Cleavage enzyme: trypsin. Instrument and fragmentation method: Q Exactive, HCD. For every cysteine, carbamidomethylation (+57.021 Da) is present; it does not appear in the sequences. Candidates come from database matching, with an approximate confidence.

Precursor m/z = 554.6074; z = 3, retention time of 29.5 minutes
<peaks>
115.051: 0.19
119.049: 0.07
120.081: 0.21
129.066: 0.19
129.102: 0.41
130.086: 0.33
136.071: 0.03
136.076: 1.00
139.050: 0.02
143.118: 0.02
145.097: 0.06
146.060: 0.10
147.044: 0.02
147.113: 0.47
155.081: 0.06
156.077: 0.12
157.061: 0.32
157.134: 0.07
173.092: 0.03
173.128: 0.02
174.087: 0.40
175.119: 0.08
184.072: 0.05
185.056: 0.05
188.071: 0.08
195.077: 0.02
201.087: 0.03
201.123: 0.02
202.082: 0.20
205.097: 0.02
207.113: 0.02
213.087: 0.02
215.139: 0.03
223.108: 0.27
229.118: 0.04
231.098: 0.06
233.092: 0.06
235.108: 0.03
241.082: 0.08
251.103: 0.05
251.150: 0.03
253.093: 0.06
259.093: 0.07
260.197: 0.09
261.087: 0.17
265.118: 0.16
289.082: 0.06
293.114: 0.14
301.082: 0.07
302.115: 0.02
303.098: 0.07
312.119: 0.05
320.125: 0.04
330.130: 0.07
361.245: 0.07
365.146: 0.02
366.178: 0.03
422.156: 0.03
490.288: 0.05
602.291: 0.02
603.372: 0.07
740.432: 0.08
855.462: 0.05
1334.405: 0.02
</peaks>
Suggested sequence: NSYEEALDHLETLK, 70% or NSYEEAIDHLETLK, 25%
The I/L forms fit the peaks equally well.
Labelled peaks (first sequence):
129.102,y1-H2O
130.086,y1-NH3
136.076,imm(Y)
147.113,y1
173.092,EA-CO internal
174.087,a2
184.072,b2-H2O
185.056,b2-NH3
201.087,EA internal
201.123,LD-CO internal
202.082,b2
213.087,ET-H2O internal
215.139,TL internal
223.108,SY-CO internal
229.118,LD internal
231.098,ET internal
233.092,SY-H2O internal
241.082,EE-H2O internal
251.103,SY internal
251.150,HL internal
253.093,DH internal
259.093,EE internal
260.197,y2
265.118,YE-CO internal
293.114,YE internal
312.119,EEA-H2O internal
330.130,EEA internal
361.245,y3
365.146,b3
366.178,LDH internal
422.156,YEE internal
490.288,y4
603.372,y5
740.432,y6
855.462,y7